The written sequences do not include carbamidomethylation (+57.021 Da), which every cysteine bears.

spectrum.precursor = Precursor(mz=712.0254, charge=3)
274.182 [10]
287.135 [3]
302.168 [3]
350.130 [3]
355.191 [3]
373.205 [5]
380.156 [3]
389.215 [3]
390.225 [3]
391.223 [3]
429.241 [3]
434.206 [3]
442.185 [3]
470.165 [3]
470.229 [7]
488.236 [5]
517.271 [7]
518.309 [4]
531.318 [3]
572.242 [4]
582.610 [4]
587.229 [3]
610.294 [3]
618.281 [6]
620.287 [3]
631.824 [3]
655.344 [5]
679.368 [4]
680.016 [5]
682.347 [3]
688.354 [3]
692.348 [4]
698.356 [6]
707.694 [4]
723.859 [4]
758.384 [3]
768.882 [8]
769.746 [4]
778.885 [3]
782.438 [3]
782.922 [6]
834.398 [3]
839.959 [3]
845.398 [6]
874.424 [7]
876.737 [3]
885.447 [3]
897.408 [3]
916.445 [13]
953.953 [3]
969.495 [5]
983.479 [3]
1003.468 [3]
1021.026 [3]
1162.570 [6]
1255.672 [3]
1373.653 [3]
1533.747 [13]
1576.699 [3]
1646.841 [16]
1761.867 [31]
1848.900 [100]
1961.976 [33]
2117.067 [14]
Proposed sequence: ATISDLSNAVESLSKNDDVR 0.99
Modified residues: none; Explained intensity: 57%; Bonds covered: 10 of 19; Protein match: Enoyl-CoA hydratase (SAMN05444388_108114, A0A1M5REY5); Protein positions: 31-50; Residues whose order the peaks leave open: A1-T2, N8-V10, S12-K15, N16-D17, D18-R20
Peaks accounted for:
274.182 [10] "n/a"
287.135 [3] "n/a"
302.168 [3] "n/a"
350.130 [3] "n/a"
355.191 [3] "n/a"
373.205 [5] "b(4)"
380.156 [3] "n/a"
389.215 [3] "y(3)"
390.225 [3] "n/a"
391.223 [3] "n/a"
429.241 [3] "n/a"
434.206 [3] "n/a"
442.185 [3] "n/a"
470.165 [3] "n/a"
470.229 [7] "b(5)-18"
488.236 [5] "b(5)"
517.271 [7] "y(9)(2+)"
518.309 [4] "n/a"
531.318 [3] "n/a"
572.242 [4] "n/a"
582.610 [4] "n/a"
587.229 [3] "n/a"
610.294 [3] "n/a"
618.281 [6] "y(5)"
620.287 [3] "n/a"
631.824 [3] "n/a"
655.344 [5] "n/a"
679.368 [4] "n/a"
680.016 [5] "n/a"
682.347 [3] "n/a"
688.354 [3] "b(7)"
692.348 [4] "n/a"
698.356 [6] "n/a"
707.694 [4] "n/a"
723.859 [4] "y(13)(2+)"
758.384 [3] "y(14)-18(2+)"
768.882 [8] "n/a"
769.746 [4] "n/a"
778.885 [3] "n/a"
782.438 [3] "n/a"
782.922 [6] "n/a"
834.398 [3] "n/a"
839.959 [3] "n/a"
845.398 [6] "n/a"
874.424 [7] "n/a"
876.737 [3] "n/a"
885.447 [3] "n/a"
897.408 [3] "n/a"
916.445 [13] "y(17)-17(2+)"
953.953 [3] "n/a"
969.495 [5] "n/a"
983.479 [3] "n/a"
1003.468 [3] "n/a"
1021.026 [3] "n/a"
1162.570 [6] "y(10)"
1255.672 [3] "n/a"
1373.653 [3] "n/a"
1533.747 [13] "y(14)"
1576.699 [3] "n/a"
1646.841 [16] "y(15)"
1761.867 [31] "y(16)"
1848.900 [100] "y(17)"
1961.976 [33] "y(18)"
2117.067 [14] "n/a"

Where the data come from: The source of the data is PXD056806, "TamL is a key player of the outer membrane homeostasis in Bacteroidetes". organism=Flavobacterium johnsoniae. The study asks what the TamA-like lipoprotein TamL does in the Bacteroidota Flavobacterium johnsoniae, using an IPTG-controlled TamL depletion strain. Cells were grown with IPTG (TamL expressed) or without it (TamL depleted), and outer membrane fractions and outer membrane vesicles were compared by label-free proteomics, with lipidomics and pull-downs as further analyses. Sample details: medium: CYE medium. Protease used: trypsin. Acquisition was done on timsTOF Pro.